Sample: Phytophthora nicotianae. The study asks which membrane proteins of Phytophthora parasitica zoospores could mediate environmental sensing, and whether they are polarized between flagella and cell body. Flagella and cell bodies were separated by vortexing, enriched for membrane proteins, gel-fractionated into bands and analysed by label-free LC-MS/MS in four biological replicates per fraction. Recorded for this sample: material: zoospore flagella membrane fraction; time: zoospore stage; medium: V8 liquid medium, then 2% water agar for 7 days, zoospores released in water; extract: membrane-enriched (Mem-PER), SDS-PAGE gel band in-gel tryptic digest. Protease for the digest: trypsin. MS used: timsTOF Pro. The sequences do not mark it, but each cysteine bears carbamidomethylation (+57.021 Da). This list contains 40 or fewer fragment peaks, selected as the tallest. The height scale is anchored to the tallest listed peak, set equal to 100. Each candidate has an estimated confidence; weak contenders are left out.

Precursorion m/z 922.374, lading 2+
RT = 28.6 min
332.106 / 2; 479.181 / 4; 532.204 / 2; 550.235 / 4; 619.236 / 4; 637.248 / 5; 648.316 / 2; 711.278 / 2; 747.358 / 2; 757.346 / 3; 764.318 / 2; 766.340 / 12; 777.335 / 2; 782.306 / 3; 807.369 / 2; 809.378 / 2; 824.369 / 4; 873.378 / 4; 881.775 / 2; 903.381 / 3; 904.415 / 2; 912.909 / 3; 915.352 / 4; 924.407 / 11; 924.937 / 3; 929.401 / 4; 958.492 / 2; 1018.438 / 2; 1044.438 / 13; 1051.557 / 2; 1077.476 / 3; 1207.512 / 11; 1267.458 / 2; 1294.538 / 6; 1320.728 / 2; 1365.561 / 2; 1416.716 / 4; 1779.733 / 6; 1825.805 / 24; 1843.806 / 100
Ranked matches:
* DDTFASYDYGCSCLR[Methyl] (prob. 85%)
* other (prob. 15%)
PTMs: methylation on R15
Formula: C77H110N20O29S2
Calculated mass: 1842.7189 Da
Explained intensity: 26%
Bonds covered: 7 of 14
Neutral mass: 1842.733 Da
Peaks accounted for:
332.106 / 2 "b3+"; 479.181 / 4 "b4+"; 532.204 / 2 "b5-H2O+"; 550.235 / 4 "?"; 619.236 / 4 "b6-H2O+"; 637.248 / 5 "b6+"; 648.316 / 2 "?"; 711.278 / 2 "?"; 747.358 / 2 "?"; 757.346 / 3 "?"; 764.318 / 2 "?"; 766.340 / 12 "y6+"; 777.335 / 2 "?"; 782.306 / 3 "b7-H2O+"; 807.369 / 2 "?"; 809.378 / 2 "?"; 824.369 / 4 "?"; 873.378 / 4 "?"; 881.775 / 2 "?"; 903.381 / 3 "?"; 904.415 / 2 "?"; 912.909 / 3 "?"; 915.352 / 4 "b8+"; 924.407 / 11 "?"; 924.937 / 3 "?"; 929.401 / 4 "y7+"; 958.492 / 2 "?"; 1018.438 / 2 "?"; 1044.438 / 13 "y8+"; 1051.557 / 2 "?"; 1077.476 / 3 "?"; 1207.512 / 11 "y9+"; 1267.458 / 2 "?"; 1294.538 / 6 "y10+"; 1320.728 / 2 "?"; 1365.561 / 2 "y11+"; 1416.716 / 4 "?"; 1779.733 / 6 "?"; 1825.805 / 24 "?"; 1843.806 / 100 "?"